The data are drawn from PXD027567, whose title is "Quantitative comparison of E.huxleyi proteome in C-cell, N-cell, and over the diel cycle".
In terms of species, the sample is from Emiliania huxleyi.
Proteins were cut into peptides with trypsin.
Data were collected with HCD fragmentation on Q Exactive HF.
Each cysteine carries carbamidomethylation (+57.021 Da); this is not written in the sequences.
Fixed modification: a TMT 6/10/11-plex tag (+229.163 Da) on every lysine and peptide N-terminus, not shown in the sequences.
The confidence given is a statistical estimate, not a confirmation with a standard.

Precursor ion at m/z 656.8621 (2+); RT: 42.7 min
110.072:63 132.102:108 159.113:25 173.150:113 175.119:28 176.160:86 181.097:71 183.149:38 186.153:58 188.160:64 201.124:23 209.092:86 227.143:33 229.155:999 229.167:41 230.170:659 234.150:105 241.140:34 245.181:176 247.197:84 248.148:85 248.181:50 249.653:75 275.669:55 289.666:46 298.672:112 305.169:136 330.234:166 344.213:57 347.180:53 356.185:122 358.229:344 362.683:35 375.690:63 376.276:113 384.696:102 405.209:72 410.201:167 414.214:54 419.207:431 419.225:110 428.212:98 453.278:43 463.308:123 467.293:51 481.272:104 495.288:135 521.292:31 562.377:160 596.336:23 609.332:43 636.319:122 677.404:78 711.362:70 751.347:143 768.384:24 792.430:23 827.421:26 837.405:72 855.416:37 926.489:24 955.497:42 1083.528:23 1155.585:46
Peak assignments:
376.276  y1 +K
463.308  y2 +S
562.377  y3 +V
677.404  y4 +D
792.430  y5 +D
955.497  y6 +Y
358.229  b1 +Q
521.292  b2 +Y
636.319  b3 +D
751.347  b4 +D
330.234  a1
230.170  intact tag
Interpretation: QYDDVSK
Conf.: 99%
Other contenders: n/a
Modified residues: only the fixed ones | Elemental formula: C52[13C]8H95N11[15N]2O19 | Monoisotopic mass: 1311.7076 Da | Error: +1.5 ppm | Share of listed intensity explained: 29% | Protein match: Pyruvate dehydrogenase E1, alpha subunit (EHUX00137_LOCUS46395, R1B9S2) | Location: 96-102 | Precursor neutral mass: 1311.710 Da | Stretches of unproven order: none